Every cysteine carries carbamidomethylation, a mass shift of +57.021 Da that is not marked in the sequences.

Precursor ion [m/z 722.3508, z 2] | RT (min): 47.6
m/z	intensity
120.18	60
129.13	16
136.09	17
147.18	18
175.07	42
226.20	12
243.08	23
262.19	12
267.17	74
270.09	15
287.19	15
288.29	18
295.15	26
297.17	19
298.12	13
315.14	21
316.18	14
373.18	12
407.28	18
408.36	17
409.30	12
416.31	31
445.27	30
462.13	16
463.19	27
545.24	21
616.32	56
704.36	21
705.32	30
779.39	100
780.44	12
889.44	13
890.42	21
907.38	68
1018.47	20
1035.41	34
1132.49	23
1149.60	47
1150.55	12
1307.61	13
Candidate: FFNQQYAEQLR [confident]
Modifications: none | Elemental formula: C66H94N18O19 | Calculated mass: 1442.6943 Da | Share of listed intensity explained: 64% | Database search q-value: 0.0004 | Species: Homo sapiens | Precursor neutral mass: 1442.687 Da | Specificity: one end was not made by the enzyme | Order not shown by the fragments: none
Peak identities:
ion	m/z
y6	779.39
a2	267.17
y7	907.38
y5	616.32
y9	1149.60
y1	175.07
y8	1035.41
y3	416.31
y7-H2O^2	445.27
b2	295.15
y9-NH3	1132.49
y7-NH3	890.42
y4	545.24
y8-NH3	1018.47
y2	288.29
imm. Y	136.09
y2-H2O	270.09
y7-H2O	889.44
y9 13C	1150.55
y6 13C	780.44

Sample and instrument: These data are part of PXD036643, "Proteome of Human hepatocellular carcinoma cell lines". The sample was taken from Homo sapiens. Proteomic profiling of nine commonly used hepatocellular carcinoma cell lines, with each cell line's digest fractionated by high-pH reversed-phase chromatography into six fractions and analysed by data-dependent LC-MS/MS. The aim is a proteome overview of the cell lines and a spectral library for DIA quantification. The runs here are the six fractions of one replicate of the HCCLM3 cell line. Sample conditions: run type: fraction series; strain: HCCLM3; material: cultured cells; health: hepatocellular carcinoma; medium: DMEM with 10% fetal bovine serum; extract: whole-cell lysate tryptic peptides, high-pH reversed-phase fractionated; fraction: 5. Proteins were digested with trypsin. Note that the data were acquired on Q Exactive HF with HCD fragmentation. Expect fragment mass errors of up to 0.5 m/z.